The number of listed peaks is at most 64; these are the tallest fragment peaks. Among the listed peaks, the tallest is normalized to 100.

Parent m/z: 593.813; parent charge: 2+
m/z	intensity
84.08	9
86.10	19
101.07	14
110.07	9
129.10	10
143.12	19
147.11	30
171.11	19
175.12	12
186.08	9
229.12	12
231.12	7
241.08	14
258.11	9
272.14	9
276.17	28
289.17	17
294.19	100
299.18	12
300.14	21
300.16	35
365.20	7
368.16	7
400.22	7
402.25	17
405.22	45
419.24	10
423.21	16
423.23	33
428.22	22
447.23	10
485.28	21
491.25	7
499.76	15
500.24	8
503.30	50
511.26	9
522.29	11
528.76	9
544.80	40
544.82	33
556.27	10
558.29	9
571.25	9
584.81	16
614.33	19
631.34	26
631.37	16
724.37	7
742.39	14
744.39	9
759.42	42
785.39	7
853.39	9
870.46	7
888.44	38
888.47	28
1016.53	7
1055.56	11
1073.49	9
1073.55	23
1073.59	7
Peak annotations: 503.30 [y4] | 759.42 [y6] | 888.47 [y7] | 631.34 [y5] | 1073.55 [y9] | 428.22 [b4] | 485.28 [y4-H2O] | 143.12 [a2] | 171.11 [b2] | 614.33 [y5-NH3] | 86.10 [imm(L/I)] | 289.17 [y2] | 402.25 [y3] | 584.81 [p-H2O(2+)] | 499.76 [y8-H2O(2+)] | 101.07 [imm(Q)] | 742.39 [y6-NH3] | 299.18 [b3] | 175.12 [y1] | 556.27 [b5] | 272.14 [y2-NH3] | 528.76 [y9-NH3(2+)] | 500.24 [y8-NH3(2+)] | 785.39 [b7] | 870.46 [y7-H2O] | 1016.53 [y8]
Sequence: LGQEQQTLNR
How sure: high, 99%
Theoretical neutral mass: 1185.6102 Da
Share of listed intensity explained: 41%
Backbone bonds with an ion: 9 of 9
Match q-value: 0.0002
Species: Homo sapiens
Observed mass: 1185.611 Da
Residues the ladder does not order: none

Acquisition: The material is from Homo sapiens. The sample: strain: 585A1 induced pluripotent stem cell line; material: cells. enzyme=trypsin. Run on TripleTOF 5600.